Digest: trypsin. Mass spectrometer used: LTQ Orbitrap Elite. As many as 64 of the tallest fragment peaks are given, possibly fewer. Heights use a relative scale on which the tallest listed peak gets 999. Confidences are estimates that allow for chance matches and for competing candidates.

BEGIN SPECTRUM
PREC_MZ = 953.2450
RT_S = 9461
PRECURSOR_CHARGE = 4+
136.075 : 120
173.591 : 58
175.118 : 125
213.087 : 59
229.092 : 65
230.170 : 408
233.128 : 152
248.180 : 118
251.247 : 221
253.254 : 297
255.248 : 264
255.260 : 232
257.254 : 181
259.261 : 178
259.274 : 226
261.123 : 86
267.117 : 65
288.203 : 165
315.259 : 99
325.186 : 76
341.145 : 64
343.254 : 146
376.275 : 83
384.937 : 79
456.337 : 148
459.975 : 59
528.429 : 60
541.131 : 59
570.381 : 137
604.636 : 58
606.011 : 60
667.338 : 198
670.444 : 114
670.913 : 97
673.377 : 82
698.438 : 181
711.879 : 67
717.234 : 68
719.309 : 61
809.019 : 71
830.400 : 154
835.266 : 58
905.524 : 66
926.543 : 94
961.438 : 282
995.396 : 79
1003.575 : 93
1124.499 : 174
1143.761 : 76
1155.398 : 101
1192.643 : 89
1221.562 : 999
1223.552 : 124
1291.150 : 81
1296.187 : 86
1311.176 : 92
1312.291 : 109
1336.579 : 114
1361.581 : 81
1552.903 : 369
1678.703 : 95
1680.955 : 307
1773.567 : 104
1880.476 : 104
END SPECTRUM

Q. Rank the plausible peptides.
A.
- (tmt)-LLNQLDGK(tmt)PDQPINLQNNDPYMYSYEIR: 99%

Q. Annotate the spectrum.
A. y1 at 175.118 | y2 at 288.203 | y5 at 667.338 | y6 at 830.400 | y7 at 961.438 | y8 at 1124.499 | y9 at 1221.562 | y10 at 1336.579 | b1 at 343.254 | b2 at 456.337 | b3 at 570.381 | b4 at 698.438 | b6 at 926.543 | b8²⁺ at 670.913 | b10 at 1552.903 | b11 at 1680.955 | a1 at 315.259 | a4 at 670.444 | internal PD at 213.087 | internal NN at 229.092 | internal PY-CO at 233.128 | internal PY at 261.123 | internal PIN at 325.186 | internal PDQ at 341.145 | Y immonium at 136.075 | tag ion at 230.170

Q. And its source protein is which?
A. beta-N-acetylhexosaminidase (MGAL_10B016624, A0A8B6DL57), residues 146 to 173.

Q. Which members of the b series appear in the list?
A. b1, b2, b3, b4, b6, b8, b10 and b11.

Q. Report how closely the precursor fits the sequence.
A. The error is +0.2 ppm, given a calculated m/z of 953.2448.